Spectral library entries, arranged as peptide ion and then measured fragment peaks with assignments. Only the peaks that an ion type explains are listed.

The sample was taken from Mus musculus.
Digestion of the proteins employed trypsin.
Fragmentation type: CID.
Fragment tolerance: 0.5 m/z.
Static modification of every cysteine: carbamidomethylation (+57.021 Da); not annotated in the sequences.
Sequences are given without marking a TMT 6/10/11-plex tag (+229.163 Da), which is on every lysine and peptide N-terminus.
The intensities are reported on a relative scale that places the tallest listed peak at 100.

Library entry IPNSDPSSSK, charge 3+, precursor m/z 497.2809
367.82 48 y5^2+
376.27 10 y1
377.14 1 y1 M+1
470.63 19 b7^2+
491.29 100 precursor-H2O^3+
505.25 12 b8-H2O^2+
514.08 10 b8^2+
548.64 17 b9-H2O^2+
734.30 4 y5
756.27 20 b5
757.19 3 b5 M+1
Match confidence: 99%

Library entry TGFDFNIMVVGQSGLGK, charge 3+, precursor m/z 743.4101
376.23 26 y1
433.31 67 y2
434.39 10 y2 M+1
487.91 3 y8^2+
546.39 14 y3
547.33 3 y3 M+1
578.38 11 b8^2+
603.32 34 y4
604.28 7 y4 M+1
627.66 24 b9^2+
677.23 30 b10^2+
690.30 10 y5
706.07 19 b11^2+
737.63 27 precursor-H2O^3+
800.40 3 y6-H2O
813.66 75 b13^2+
833.18 45 b14-H2O^2+
842.41 10 b14^2+
875.34 11 y7
876.31 5 y7 M+1
898.74 100 b15^2+
927.23 30 b16^2+
1024.34 4 b7
1025.36 3 b7 M+1
1155.43 4 b8
1156.50 3 b8 M+1
1254.49 8 b9
1255.48 6 b9 M+1
1353.52 6 b10
Match confidence: 99%

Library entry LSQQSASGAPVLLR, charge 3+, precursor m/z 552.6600
422.73 18 b6^2+
466.19 30 b7^2+
485.70 16 y10^2+ or b8-H2O^2+
530.27 73 b9^2+ or a3
540.74 16 y11-H2O^2+
546.58 100 precursor-H2O^3+
597.21 32 y5
598.26 4 y5 M+1
725.28 15 y7
726.40 5 y7 M+1
812.12 19 y8
813.21 5 y8 M+1
Match confidence: 99%

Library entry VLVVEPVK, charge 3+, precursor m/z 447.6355
286.79 100 y3^2+
320.70 9 b4^2+
342.25 3 y4-H2O^2+
351.18 11 y4^2+
376.24 12 y1
377.24 2 y1 M+1
385.26 37 b5^2+
391.61 2 y5-H2O^2+
400.85 2 y5^2+
433.73 8 b6^2+
475.20 3 y2
483.37 7 b7^2+
541.25 7 b3
542.21 2 b3 M+1
572.23 26 y3
573.32 4 y3 M+1
640.28 10 b4
641.30 3 b4 M+1
769.31 34 b5
770.32 10 b5 M+1
Match confidence: 99%